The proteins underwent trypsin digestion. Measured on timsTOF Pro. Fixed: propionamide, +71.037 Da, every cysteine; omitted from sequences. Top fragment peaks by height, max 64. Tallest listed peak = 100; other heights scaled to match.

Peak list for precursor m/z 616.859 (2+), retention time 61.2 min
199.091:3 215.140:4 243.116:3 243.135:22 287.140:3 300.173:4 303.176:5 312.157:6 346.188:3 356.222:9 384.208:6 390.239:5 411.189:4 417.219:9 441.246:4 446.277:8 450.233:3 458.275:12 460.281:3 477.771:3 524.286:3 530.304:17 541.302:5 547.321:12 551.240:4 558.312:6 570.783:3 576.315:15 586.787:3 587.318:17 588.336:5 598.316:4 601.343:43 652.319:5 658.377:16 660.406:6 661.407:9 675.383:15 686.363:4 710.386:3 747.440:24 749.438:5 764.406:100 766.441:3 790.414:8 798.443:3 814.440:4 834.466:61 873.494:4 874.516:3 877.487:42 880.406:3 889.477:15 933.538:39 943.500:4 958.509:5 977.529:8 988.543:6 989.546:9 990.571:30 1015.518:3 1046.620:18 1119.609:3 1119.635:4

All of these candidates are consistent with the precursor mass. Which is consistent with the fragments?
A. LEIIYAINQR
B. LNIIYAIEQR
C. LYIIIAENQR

Best fit: A

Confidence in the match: confident
Annotated peaks:
  215.140 a2
  243.135 b2
  303.176 y2
  356.222 b3
  390.239 internal IIY
  417.219 y3
  530.304 y4
  601.343 y5
  764.406 y6
  877.487 y7
  990.571 y8
  1119.609 y9